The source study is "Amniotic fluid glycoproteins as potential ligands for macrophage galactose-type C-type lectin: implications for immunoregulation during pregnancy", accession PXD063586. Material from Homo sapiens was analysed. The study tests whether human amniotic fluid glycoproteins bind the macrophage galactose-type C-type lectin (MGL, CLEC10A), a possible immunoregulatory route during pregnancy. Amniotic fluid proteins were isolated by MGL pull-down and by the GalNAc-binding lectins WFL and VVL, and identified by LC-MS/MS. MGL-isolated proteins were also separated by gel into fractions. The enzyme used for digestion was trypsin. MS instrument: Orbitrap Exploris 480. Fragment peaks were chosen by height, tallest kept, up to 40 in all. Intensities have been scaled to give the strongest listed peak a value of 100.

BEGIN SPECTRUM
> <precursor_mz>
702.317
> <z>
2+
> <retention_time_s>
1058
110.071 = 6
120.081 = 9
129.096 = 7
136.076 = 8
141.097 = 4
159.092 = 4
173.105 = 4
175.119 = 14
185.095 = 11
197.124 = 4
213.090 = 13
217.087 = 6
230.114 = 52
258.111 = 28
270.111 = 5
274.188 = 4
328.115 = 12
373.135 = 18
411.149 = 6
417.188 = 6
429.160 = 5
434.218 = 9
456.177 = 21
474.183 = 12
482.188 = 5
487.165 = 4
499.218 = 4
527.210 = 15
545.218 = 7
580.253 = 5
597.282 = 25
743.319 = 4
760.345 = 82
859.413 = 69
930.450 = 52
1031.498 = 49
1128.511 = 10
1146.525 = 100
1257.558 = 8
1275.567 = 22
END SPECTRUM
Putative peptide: [+57.0215]-AEDTAVYYC[+57.0215]VR
Reliability: fairly high, 85%
Elemental formula: C60H90N16O21S
Calculated monoisotopic mass: 1402.6187 Da
Matched intensity: 86%
Bonds covered: 10 of 10
From protein: Probable non-functional immunoglobulin heavy variable 3-35 (IGHV3-35, A0A0C4DH35)
Position in protein: 107-117
Taxon: Homo sapiens
Residues whose order the peaks leave open: none
Annotation: 136.08 -> Y immonium | 175.12 -> y1 | 230.11 -> a2 | 258.11 -> b2 | 274.19 -> y2 | 373.14 -> b3 | 417.19 -> y3-NH3 | 434.22 -> y3 | 456.18 -> b4-H2O | 474.18 -> b4 | 487.17 -> int(YYC[+57.0215]) | 527.21 -> b5-H2O | 545.22 -> b5 | 580.25 -> y4-NH3 | 597.28 -> y4 | 743.32 -> y5-NH3 | 760.35 -> y5 | 859.41 -> y6 | 930.45 -> y7 | 1031.50 -> y8 | 1128.51 -> y9-H2O | 1146.53 -> y9 | 1257.56 -> y10-H2O | 1275.57 -> y10